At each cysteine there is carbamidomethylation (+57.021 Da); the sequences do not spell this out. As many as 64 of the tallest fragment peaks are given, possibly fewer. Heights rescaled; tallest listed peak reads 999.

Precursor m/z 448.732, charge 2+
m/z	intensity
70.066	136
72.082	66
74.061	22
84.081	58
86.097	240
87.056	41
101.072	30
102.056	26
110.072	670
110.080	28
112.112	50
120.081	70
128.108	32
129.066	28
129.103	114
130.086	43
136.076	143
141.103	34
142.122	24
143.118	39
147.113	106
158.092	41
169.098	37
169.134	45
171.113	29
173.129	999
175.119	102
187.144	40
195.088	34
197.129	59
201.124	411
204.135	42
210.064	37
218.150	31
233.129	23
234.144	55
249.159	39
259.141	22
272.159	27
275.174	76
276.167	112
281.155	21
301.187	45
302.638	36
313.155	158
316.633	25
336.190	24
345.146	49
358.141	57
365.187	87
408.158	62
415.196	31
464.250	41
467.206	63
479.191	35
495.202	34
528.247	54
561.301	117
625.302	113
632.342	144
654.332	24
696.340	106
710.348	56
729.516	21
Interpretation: SIAPYM[Oxidation]AK, probability 0.99
Mods: oxidation on M6; Intensity explained: 59%; Bond coverage: 6 of 7; Protein match: NADH dehydrogenase [ubiquinone] 1 alpha subcomplex subunit 8 (ndua-8, Q9BL03); Residues: 30-37; Taxon: Caenorhabditis elegans; Observed mass: 895.449 Da; Order not fixed by the main ion series: S1-I2
Annotation:
70.066	136	imm. P
72.082	66	unassigned
74.061	22	unassigned
84.081	58	imm. K-NH3
86.097	240	imm. L/I
87.056	41	unassigned
101.072	30	unassigned
102.056	26	unassigned
110.072	670	unassigned
110.080	28	unassigned
112.112	50	unassigned
120.081	70	unassigned
128.108	32	unassigned
129.066	28	unassigned
129.103	114	y1-H2O
130.086	43	y1-NH3
136.076	143	imm. Y
141.103	34	int(AP-CO)
142.122	24	unassigned
143.118	39	unassigned
147.113	106	y1
158.092	41	unassigned
169.098	37	int(AP)
169.134	45	unassigned
171.113	29	unassigned
173.129	999	a2
175.119	102	unassigned
187.144	40	unassigned
195.088	34	unassigned
197.129	59	unassigned
201.124	411	b2
204.135	42	unassigned
210.064	37	unassigned
218.150	31	y2
233.129	23	unassigned
234.144	55	unassigned
249.159	39	unassigned
259.141	22	unassigned
272.159	27	b3
275.174	76	unassigned
276.167	112	unassigned
281.155	21	y5-CH4SO^2+
301.187	45	y3-CH4SO
302.638	36	unassigned
313.155	158	y5^2+
316.633	25	unassigned
336.190	24	unassigned
345.146	49	unassigned
358.141	57	unassigned
365.187	87	y3
408.158	62	int(PYM[Oxidation])
415.196	31	unassigned
464.250	41	y4-CH4SO
467.206	63	unassigned
479.191	35	unassigned
495.202	34	unassigned
528.247	54	y4
561.301	117	y5-CH4SO
625.302	113	y5
632.342	144	y6-CH4SO
654.332	24	unassigned
696.340	106	y6
710.348	56	unassigned
729.516	21	unassigned

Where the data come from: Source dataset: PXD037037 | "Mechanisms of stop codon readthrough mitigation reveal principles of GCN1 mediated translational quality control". Species in the dataset: Caenorhabditis elegans and Homo sapiens. Protein cleavage by trypsin. Mass spectrometer: Q Exactive HF. Fragmentation method: HCD.